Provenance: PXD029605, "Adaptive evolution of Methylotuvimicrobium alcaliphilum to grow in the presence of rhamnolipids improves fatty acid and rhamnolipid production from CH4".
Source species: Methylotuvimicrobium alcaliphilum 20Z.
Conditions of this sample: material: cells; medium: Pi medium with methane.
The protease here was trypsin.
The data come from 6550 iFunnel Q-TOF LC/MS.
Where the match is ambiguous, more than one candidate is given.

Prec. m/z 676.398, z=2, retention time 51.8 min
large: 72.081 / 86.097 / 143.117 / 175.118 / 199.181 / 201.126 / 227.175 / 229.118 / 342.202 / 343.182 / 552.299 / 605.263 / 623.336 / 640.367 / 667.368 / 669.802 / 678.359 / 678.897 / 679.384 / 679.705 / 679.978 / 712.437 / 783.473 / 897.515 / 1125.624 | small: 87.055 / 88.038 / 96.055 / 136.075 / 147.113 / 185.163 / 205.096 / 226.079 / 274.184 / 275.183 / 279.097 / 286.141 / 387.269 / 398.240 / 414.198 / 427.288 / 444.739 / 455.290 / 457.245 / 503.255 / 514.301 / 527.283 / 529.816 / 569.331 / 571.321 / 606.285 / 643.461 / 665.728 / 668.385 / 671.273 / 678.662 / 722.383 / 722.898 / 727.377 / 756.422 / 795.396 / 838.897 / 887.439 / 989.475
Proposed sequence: LLDLNAPDIIVR
Confidence in the match: 99%
Formula: C61H106N16O18 | Calculated mass: 1350.7871 Da | Intensity explained: 55% | Cleavages seen: 8 of 11 | Protein: DNA-directed RNA polymerase subunit beta' (rpoC, G4STM4) | Residues: 282-293 | Taxon: Methylotuvimicrobium alcaliphilum | Observed mass: 1350.781 Da | Order taken from the database: P7-I9
Ion assignments: 72.081 imm. V, 86.097 imm. L/I, 87.055 imm. N, 175.118 y1, 199.181 a2, 227.175 b2, 229.118 internal LD, 274.184 y2, 342.202 b3, 387.269 y3, 414.198 internal DLNA, 427.288 a4, 455.290 b4, 552.299 b5-NH3, 569.331 b5, 623.336 b6-NH3, 640.367 b6, 712.437 y6, 783.473 y7, 897.515 y8, 1125.624 y10